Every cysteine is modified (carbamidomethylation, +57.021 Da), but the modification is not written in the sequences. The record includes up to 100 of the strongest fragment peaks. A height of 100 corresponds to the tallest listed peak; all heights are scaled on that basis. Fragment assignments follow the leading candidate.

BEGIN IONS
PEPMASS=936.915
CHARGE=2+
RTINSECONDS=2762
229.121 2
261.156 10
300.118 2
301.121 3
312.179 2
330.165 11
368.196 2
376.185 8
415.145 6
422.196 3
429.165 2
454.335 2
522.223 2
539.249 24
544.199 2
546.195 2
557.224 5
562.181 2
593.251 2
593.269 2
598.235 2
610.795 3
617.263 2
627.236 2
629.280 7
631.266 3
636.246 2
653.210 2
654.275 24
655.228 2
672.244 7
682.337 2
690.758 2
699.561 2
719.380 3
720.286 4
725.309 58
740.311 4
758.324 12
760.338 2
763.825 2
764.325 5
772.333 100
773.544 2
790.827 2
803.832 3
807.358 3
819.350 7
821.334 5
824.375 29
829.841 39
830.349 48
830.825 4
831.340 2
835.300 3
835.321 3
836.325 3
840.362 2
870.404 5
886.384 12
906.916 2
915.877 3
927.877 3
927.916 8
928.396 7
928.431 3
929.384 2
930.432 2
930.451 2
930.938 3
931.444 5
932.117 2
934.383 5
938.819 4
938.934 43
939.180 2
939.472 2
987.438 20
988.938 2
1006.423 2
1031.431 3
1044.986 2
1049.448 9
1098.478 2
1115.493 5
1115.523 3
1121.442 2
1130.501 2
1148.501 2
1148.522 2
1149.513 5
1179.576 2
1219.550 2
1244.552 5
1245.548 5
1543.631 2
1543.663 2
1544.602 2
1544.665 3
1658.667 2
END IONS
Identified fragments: -
Proposed sequence: not identified
Measured neutral mass: 1871.815 Da

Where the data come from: The sample was sourced from Adineta vaga. Recorded for this sample: material: whole animal soluble protein extract. Digest: trypsin. Data acquired on timsTOF Pro.